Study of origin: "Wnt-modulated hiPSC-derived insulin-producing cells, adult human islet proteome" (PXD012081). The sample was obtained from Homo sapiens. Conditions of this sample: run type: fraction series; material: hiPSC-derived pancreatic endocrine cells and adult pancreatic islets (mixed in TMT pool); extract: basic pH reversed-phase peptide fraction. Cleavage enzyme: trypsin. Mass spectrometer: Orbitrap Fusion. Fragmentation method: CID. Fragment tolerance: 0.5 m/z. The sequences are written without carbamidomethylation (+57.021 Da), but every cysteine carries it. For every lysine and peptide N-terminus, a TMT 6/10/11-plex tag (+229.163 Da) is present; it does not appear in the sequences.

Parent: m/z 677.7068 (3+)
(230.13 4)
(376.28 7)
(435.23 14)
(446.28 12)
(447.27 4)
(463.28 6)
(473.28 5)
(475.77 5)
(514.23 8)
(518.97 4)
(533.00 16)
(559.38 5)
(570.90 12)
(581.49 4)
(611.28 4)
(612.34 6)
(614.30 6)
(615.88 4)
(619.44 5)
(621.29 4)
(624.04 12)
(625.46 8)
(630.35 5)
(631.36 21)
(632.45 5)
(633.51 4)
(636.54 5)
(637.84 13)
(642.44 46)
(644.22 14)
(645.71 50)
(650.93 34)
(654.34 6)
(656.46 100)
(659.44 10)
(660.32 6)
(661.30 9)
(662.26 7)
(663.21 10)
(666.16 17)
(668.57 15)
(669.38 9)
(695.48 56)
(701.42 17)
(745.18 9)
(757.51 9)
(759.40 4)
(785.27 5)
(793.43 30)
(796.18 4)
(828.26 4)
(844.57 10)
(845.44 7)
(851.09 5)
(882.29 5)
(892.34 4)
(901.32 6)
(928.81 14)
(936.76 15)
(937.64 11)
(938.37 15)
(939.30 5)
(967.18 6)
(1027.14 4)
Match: TDFKNPIDQGNPAR (99%)
Molecular formula: C83[13C]8H145N23[15N]2O27
Calculated mass: 2030.0951 Da
Error: +1.7 ppm
Intensity explained: 27%
Labelled peaks:
m/z 695.48: b8++
m/z 642.44: y6
m/z 793.43: y12++
m/z 533.00: b5++ or y10-NH3++
m/z 637.84: b7++
m/z 446.28: b2
m/z 757.51: y7
m/z 625.46: y6-NH3
m/z 514.23: y5
m/z 851.09: y13++
m/z 581.49: b6++
m/z 447.27: b2 isotope
m/z 759.40: b9++